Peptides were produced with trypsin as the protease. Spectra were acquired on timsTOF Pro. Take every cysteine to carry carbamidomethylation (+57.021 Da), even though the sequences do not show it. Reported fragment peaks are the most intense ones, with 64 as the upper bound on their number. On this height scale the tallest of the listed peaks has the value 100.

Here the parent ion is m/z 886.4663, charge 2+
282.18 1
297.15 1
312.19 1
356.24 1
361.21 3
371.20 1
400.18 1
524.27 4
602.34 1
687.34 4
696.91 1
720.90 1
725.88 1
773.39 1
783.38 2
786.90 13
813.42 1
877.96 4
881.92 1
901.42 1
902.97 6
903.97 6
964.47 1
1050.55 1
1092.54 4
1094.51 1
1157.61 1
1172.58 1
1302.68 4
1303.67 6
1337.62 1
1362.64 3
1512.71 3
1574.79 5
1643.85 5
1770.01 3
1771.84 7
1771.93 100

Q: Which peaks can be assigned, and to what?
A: {"y3": 361.21, "y4": 524.27, "y5": 687.34, "y11": 1362.64, "y13++": 786.90, "y14": 1643.85, "b14++": 813.42, "y6-NH3": 783.38, "y9-H2O": 1172.58, "precursor-NH3++": 877.96, "precursor": 1771.93}

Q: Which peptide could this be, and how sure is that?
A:
1. KAPITAENFLYYVDK (prob. 99%)

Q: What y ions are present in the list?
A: y3, y4, y5, y11, y13 and y14.